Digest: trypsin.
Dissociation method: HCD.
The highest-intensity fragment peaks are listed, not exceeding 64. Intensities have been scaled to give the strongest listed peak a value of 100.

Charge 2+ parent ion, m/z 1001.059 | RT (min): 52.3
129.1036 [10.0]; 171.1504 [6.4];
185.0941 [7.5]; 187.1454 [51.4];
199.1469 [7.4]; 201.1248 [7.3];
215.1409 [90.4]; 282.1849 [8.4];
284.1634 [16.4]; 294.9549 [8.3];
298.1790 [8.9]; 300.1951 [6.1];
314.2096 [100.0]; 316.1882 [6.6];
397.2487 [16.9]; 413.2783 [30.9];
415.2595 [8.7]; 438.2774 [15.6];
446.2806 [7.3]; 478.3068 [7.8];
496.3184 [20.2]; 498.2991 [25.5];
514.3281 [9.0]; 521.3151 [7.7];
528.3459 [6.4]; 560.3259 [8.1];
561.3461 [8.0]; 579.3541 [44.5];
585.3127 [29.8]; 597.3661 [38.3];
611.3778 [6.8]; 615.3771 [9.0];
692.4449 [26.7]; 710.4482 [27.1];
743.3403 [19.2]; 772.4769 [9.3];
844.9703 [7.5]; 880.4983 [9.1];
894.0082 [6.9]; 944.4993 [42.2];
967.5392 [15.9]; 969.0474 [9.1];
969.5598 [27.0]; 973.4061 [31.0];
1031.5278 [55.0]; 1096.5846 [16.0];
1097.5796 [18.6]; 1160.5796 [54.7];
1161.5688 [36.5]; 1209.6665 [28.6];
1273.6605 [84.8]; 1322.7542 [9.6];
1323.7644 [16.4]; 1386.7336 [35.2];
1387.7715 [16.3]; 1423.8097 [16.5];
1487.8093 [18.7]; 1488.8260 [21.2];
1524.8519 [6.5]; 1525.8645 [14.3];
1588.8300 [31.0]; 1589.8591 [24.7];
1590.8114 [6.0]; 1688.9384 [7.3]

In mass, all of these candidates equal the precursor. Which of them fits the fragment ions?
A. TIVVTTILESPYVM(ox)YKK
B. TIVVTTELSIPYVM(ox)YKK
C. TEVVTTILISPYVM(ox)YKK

Pick A, TIVVTTILESPYVM(ox)YKK. In terms of matched b and y ions, the counts are 14 for A, 11 for B and 4 for C.

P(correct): 0.99
Assigned peaks: 129.1036 is y1-H2O | 171.1504 is VV-CO internal | 185.0941 is SP internal | 187.1454 is a2 | 199.1469 is VV internal | 201.1248 is VT internal | 215.1409 is b2 | 282.1849 is VVT-H2O internal | 298.1790 is TTI-H2O internal | 300.1951 is VVT internal | 314.2096 is b3 | 316.1882 is TTI internal | 413.2783 is b4 | 415.2595 is VTTI internal | 438.2774 is y3 | 496.3184 is b5-H2O | 514.3281 is b5 | 521.3151 is y4-CH4SO | 585.3127 is y4 | 597.3661 is b6-H2O | 615.3771 is b6 | 710.4482 is b7-H2O | 880.4983 is y7-CH4SO | 944.4993 is y7 | 967.5392 is y8-CH4SO | 1031.5278 is y8 | 1160.5796 is y9 | 1209.6665 is y10-CH4SO | 1273.6605 is y10 | 1322.7542 is y11-CH4SO | 1386.7336 is y11 | 1487.8093 is y12 | 1524.8519 is y13-CH4SO | 1588.8300 is y13